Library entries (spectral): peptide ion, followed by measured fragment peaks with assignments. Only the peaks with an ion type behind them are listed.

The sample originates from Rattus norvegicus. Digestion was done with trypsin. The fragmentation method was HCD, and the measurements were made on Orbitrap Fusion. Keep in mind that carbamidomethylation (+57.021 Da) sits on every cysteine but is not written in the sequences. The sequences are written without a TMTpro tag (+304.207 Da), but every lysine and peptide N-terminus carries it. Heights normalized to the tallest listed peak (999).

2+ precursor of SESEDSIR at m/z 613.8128
157.108,"20" y1-H2O
158.092,"122" y1-NH3
175.119,"999" y1
271.176,"42" y2-NH3
288.203,"53" y2
305.214,"53" cleaved tag
332.109,"29" internal SED
375.235,"560" y3
392.246,"32" b1
472.252,"25" y4-H2O
490.262,"107" y4
493.296,"24" a2
521.289,"72" b2
590.310,"24" b3-H2O
604.808,"35" p-H2O++
608.320,"31" b3
706.336,"115" y6
737.364,"36" b4
852.390,"190" b5
921.409,"55" b6-H2O
939.424,"65" b6
Reliability: near certain

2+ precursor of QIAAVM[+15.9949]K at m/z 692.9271
305.215,"281" cleaved tag
405.278,"168" a1
420.257,"22" y5++
433.273,"674" b1
451.320,"428" y1
518.362,"141" a2
534.357,"355" y2-CH4SO
546.357,"349" b2
589.400,"42" a3
598.355,"110" y2
617.394,"413" b3
633.426,"166" y3-CH4SO
660.436,"55" a4
660.928,"999" p-CH4SO++
688.431,"470" b4
697.424,"65" y3
704.463,"160" y4-CH4SO
759.505,"214" a5
768.460,"38" y4
775.500,"197" y5-CH4SO
787.500,"352" b5
839.497,"61" y5
870.537,"92" b6-CH4SO
888.584,"99" y6-CH4SO
934.536,"16" b6
952.582,"33" y6
Reliability: near certain

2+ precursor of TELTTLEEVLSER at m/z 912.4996
158.092,"118" y1-NH3
175.119,"999" y1
304.161,"95" y2
305.215,"701" cleaved tag
326.171,"65" internal ELT-H2O
344.181,"84" internal ELT
374.167,"208" y3-NH3
378.267,"74" a1
391.194,"102" y3
406.262,"447" b1
504.277,"166" y4
507.310,"76" a2
535.305,"606" b2
603.346,"645" y5
620.395,"149" a3
648.389,"321" b3
732.389,"560" y6
749.436,"302" b4
832.475,"145" b5-H2O
850.483,"213" b5
861.432,"119" y7
903.495,"284" p-H2O++
945.555,"84" b6-H2O
963.568,"200" b6
974.515,"234" y8
1075.562,"275" y9
1092.611,"180" b7
1176.611,"229" y10
1221.654,"311" b8
1289.694,"335" y11
1320.720,"82" b9
1418.737,"259" y12
Reliability: near certain

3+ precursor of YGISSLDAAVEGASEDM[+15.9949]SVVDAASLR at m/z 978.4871
143.118,"79" internal GI-CO
158.092,"63" y1-NH3
159.076,"101" internal AS
171.113,"55" internal GI
173.128,"135" internal IS-CO
175.071,"73" internal SS
175.119,"317" y1
187.071,"123" internal DA
189.087,"56" internal SE-CO
199.071,"150" internal SE-H2O
201.123,"161" internal IS
216.098,"41" internal GAS
217.082,"156" internal SE
229.118,"233" internal LD
242.150,"49" internal AAV
258.108,"136" internal DAA
286.140,"99" internal VEG
288.203,"68" y2
300.155,"83" internal LDA
305.214,"166" cleaved tag
316.150,"320" internal SLD
332.109,"48" internal SED
345.140,"44" internal EGAS
357.177,"67" internal DAAV
358.209,"54" y3-NH3
375.235,"92" y3
403.182,"405" internal SSLD
440.283,"81" a1
446.272,"78" y4
468.278,"324" b1
517.309,"960" y5
525.299,"465" b2
610.388,"153" a3
632.336,"181" y6
638.383,"999" b3
707.404,"204" b4-H2O
725.415,"528" b4
731.405,"292" y7
794.437,"396" b5-H2O
812.447,"461" b5
830.473,"85" y8
899.494,"294" y9-H2O
907.521,"45" b6-H2O
917.505,"56" y9
925.531,"97" b6
1000.542,"350" y10-CH4SO
1040.558,"447" b7
1111.594,"229" b8
1115.568,"188" y11-CH4SO
1182.632,"251" b9
1244.612,"86" y12-CH4SO
1281.701,"42" b10
1331.642,"188" y13-CH4SO
1402.680,"44" y14-CH4SO
1403.682,"60" y14-CH4SO isotope
1459.701,"199" y15-CH4SO
1588.745,"79" y16-CH4SO
1589.749,"89" y16-CH4SO isotope
Reliability: near certain